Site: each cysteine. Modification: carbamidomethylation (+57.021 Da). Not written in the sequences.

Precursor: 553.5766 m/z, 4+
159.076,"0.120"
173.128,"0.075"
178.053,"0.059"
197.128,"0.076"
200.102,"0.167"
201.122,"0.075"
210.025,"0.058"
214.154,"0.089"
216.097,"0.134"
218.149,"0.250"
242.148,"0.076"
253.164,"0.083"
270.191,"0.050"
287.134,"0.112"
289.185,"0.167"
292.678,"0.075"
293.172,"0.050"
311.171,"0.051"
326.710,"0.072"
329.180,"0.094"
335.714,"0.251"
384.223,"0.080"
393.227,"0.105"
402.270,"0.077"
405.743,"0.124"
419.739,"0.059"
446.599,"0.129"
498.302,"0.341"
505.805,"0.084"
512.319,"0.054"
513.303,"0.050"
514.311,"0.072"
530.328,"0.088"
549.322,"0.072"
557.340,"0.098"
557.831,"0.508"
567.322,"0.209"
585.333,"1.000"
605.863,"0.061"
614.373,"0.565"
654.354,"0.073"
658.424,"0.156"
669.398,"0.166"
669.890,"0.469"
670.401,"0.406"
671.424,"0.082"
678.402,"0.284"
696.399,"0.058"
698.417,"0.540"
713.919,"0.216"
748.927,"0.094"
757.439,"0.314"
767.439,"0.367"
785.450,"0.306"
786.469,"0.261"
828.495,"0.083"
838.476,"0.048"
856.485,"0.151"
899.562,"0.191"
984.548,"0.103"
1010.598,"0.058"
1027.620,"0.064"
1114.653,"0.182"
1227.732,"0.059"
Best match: IRIDSLSAQLSQLQKQLAAK
Confidence: 99%
Modifications: none
Bond coverage: 15 of 19
Precursor neutral mass: 2210.277 Da
Interpreted peaks: 159.076 = int. SA; 200.102 = int. AQ; 201.122 = y2-NH3; 214.154 = int. QL-CO; 216.097 = int. SQ; 218.149 = y2; 242.148 = int. QL; 253.164 = b2-NH3; 270.191 = b2; 287.134 = int. SAQ; 289.185 = y3; 293.172 = b5++; 311.171 = int. QLS-H2O; 329.180 = int. QLS; 384.223 = b7-H2O++; 393.227 = b7++; 402.270 = y4; 419.739 = b8-H2O++; 498.302 = b4; 505.805 = y9-NH3++; 513.303 = y5-NH3; 514.311 = y9++; 530.328 = y5; 549.322 = b10++; 557.340 = a5; 557.831 = y10++; 567.322 = b5-H2O; 585.333 = b5; 605.863 = y11-NH3++; 614.373 = y11++; 658.424 = y6; 669.398 = y12-H2O++; 669.890 = y12-NH3++; 678.402 = y12++; 698.417 = b6; 713.919 = y13++; 748.927 = y14-NH3++; 757.439 = y14++; 767.439 = b7-H2O; 785.450 = b7; 828.495 = a8; 838.476 = b8-H2O; 856.485 = b8; 899.562 = y8; 984.548 = b9; 1010.598 = y9-NH3; 1027.620 = y9; 1114.653 = y10; 1227.732 = y11

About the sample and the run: The study's record names Homo sapiens and Mus musculus. Digest: trypsin. Instrument used: Q Exactive.